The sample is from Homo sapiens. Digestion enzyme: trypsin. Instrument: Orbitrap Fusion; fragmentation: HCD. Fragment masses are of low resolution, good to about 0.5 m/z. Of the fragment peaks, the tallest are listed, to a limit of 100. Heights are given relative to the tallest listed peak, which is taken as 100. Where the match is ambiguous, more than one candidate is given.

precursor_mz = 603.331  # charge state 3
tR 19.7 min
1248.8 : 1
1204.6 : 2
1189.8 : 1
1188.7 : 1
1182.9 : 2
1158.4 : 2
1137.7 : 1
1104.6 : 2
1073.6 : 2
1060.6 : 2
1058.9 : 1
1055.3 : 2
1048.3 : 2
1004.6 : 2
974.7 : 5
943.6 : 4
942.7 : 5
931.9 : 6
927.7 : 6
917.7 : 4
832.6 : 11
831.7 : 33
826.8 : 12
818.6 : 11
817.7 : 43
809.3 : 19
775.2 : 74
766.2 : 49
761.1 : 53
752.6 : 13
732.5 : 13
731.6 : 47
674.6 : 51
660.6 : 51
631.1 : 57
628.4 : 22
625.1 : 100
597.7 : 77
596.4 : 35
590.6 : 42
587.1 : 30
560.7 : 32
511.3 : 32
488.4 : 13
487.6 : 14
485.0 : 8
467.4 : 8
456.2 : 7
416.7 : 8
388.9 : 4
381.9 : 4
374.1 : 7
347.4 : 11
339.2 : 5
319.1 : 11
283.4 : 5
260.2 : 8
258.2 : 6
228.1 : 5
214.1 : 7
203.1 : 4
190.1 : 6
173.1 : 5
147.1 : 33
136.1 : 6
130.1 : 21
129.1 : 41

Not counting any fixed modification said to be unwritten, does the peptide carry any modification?
No, none.

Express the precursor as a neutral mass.
(m/z − 1.00728) × 3 = 1806.971 Da.

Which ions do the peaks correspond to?
129.1 a1 or y1-H2O | 136.1 immonium Y | 147.1 y1 | 214.1 b2 | 260.2 y2 | 339.2 b6++ | 347.4 y3 | 511.3 b10++ | 560.7 b11++ or y5 | 597.7 prec-H2O+++ | 625.1 b12++ | 674.6 b13++ | 731.6 b14++ | 766.2 b15-H2O++ | 775.2 b15++ | 826.8 y16++ | 831.7 b16++ | 1004.6 b10-NH3 | 1188.7 y12 | 1189.8 y12 isotope

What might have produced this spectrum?
- RGSYRGGSISVQVNSIK, 0.99

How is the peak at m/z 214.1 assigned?
m/z 214.1 corresponds to b2, i.e. the first 2 residues (RG), charge 1+.

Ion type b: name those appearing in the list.
b2, b6, b10, b12, b13, b14, b15 and b16.